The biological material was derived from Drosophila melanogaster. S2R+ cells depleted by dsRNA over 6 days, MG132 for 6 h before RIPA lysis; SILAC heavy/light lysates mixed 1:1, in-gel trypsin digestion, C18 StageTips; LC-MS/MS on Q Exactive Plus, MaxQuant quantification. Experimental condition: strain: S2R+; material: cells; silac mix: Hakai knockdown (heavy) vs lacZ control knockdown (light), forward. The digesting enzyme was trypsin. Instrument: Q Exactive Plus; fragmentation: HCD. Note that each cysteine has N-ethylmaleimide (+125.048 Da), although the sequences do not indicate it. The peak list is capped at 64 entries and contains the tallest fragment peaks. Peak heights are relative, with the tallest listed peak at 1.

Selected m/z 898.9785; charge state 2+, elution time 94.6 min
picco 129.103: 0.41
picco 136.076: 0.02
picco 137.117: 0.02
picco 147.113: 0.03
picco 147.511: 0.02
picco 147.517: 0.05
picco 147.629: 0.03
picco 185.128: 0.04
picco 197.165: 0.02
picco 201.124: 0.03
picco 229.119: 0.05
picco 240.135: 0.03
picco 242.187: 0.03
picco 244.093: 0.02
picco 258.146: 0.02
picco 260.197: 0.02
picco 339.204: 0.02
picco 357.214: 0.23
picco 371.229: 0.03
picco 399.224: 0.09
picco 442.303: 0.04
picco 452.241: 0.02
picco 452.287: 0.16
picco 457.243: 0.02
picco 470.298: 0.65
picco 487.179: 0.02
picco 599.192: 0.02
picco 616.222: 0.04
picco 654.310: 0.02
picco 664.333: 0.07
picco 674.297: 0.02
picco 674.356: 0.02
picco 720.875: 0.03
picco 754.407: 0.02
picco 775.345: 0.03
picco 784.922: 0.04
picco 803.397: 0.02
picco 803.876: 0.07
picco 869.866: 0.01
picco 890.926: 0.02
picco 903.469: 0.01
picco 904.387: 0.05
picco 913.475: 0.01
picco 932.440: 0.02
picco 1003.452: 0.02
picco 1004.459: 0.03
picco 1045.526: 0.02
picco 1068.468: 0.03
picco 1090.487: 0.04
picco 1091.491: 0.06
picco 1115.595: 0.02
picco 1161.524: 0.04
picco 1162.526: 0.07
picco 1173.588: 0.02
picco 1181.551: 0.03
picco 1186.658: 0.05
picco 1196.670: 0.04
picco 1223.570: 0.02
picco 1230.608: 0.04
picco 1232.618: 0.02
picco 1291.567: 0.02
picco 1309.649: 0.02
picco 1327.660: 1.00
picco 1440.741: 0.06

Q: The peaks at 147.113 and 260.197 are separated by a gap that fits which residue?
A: Taking the difference yields 113.084, in agreement with leucine or isoleucine (L/I), residue mass 113.084.

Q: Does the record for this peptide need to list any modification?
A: No, none to report.

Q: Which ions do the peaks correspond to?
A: 147.113 y1 +K, 260.197 y2 +L, 674.356 y5 +SCV, 803.397 y6 +E, 932.440 y7 +E, 1045.526 y8 +I, 1173.588 y10 +GA, 1230.608 y11 +G, 1327.660 y12 +P, 664.333 y12^2, 1440.741 y13 +I, 720.875 y13^2, 784.922 y14^2 +K, 229.119 b2 +VE, 357.214 b3 +K, 470.298 b4 +I, 129.103 y1-H2O, 242.187 y2-H2O, 1309.649 y12-H2O, 339.204 b3-H2O, 452.287 b4-H2O, 201.124 a2, 442.303 a4, 185.128 int. AI, 240.135 int. EK-H2O, 258.146 int. EK, 371.229 int. EKI

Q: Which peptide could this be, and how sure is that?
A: VEKIPGGAIEESCVLK
ID confidence: high

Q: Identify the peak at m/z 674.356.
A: Identity of m/z 674.356: y5 - the last 5 residues (SCVLK), charge 1+.

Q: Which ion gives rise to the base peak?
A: mz=1327.660; ion=y12; description=the last 12 residues (PGGAIEESCVLK), charge 1+

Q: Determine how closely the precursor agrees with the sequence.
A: Calculation gives m/z 898.9768, hence an error of +1.9 ppm.